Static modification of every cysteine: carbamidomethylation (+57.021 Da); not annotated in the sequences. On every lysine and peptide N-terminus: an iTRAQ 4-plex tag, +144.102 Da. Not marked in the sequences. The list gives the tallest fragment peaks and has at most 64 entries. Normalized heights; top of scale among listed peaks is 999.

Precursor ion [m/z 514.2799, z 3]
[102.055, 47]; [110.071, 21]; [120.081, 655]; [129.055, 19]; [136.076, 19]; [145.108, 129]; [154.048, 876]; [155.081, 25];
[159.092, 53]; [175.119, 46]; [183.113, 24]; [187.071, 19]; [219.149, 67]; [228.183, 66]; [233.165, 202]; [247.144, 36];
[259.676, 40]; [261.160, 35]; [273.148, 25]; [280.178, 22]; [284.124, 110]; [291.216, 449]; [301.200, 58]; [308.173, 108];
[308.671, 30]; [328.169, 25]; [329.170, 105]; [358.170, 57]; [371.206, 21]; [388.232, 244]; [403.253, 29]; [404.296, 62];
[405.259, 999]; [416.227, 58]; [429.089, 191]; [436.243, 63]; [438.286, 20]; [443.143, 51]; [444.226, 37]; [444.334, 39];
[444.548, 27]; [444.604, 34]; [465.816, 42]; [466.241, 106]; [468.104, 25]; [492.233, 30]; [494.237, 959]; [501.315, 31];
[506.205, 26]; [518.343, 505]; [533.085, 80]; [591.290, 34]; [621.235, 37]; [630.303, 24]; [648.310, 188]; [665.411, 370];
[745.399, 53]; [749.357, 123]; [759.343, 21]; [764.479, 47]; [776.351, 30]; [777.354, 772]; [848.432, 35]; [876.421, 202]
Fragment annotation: 291.216 = y1; 405.259 = y2; 518.343 = y3; 259.676 = y3++; 665.411 = y4; 764.479 = y5; 308.173 = b1; 494.237 = b3; 591.290 = b4; 648.310 = b5; 777.354 = b6; 876.421 = b7; 388.232 = y2-NH3; 501.315 = y3-NH3; 630.303 = b5-H2O; 759.343 = b6-H2O; 280.178 = a1; 466.241 = a3; 749.357 = a6; 848.432 = a7; 155.081 = int(PG); 187.071 = int(GE); 219.149 = int(VF-CO); 233.165 = int(FI-CO); 247.144 = int(VF); 261.160 = int(FI); 284.124 = int(GEP); 102.055 = immonium E; 120.081 = immonium F; 136.076 = immonium Y; 145.108 = cleaved tag
Best candidate: YGEPGEVFINK (99%)
Modified residues: only the fixed ones | Formula: C66[13C]6H109N15[15N]2O20 | Species: Homo sapiens

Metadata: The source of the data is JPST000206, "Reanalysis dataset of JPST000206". Organism(s): Homo sapiens. Digest: trypsin. Instrument for these spectra: LTQ Orbitrap Velos.